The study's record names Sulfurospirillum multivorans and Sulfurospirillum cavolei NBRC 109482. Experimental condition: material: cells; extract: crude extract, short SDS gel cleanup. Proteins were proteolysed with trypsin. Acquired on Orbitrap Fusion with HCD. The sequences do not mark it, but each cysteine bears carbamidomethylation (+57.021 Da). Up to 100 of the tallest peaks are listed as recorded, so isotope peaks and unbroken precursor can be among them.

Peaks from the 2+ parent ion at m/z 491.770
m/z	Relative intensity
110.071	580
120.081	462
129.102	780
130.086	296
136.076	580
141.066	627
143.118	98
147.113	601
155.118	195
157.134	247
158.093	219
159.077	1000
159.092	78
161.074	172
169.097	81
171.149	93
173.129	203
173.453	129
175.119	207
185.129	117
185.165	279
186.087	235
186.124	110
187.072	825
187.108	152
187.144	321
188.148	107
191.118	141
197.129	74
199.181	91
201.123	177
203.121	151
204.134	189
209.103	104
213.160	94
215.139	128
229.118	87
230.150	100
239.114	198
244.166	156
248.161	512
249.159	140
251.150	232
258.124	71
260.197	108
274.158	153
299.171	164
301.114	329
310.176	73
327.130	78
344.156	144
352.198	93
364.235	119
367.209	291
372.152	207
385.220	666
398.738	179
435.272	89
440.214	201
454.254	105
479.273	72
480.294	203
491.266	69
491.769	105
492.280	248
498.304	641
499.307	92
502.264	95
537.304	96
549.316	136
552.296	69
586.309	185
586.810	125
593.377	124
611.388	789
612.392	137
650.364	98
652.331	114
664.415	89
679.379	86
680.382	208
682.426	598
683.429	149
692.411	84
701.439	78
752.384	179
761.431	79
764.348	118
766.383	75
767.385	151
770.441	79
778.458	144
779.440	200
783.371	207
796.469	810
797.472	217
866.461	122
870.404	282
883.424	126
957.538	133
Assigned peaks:
mz,ion
147.113,y(1)+ +K
248.161,y(2)+ +T
385.220,y(3)+ +H
498.304,y(4)+ +L
611.388,y(5)+ +L
682.426,y(6)+ +A
796.469,y(7)+ +N
398.738,y(7)++
187.072,b(2)+ +GE
301.114,b(3)+ +N
372.152,b(4)+ +A
129.102,y(1)-H2O+
130.086,y(1)-NH3+
230.150,y(2)-H2O+
367.209,y(3)-H2O+
480.294,y(4)-H2O+
593.377,y(5)-H2O+
664.415,y(6)-H2O+
778.458,y(7)-H2O+
779.440,y(7)-NH3+
454.254,y(8)-H2O++
159.077,a(2)+
344.156,a(4)+
491.769,prec++
157.134,internal AL-CO
158.093,internal NA-CO
185.129,internal AL
186.087,internal NA
239.114,internal HT
251.150,internal LH
299.171,internal NAL
352.198,internal LHT
364.235,internal LLH
435.272,internal ALLH
110.071,imm H
499.307,y(4)+ isotope
612.392,y(5)+ isotope
683.429,y(6)+ isotope
797.472,y(7)+ isotope
Possible peptides:
1) GENALLHTK 0.99
PTMs: none
Monoisotopic mass: 981.5243 Da
Measured neutral mass: 981.525 Da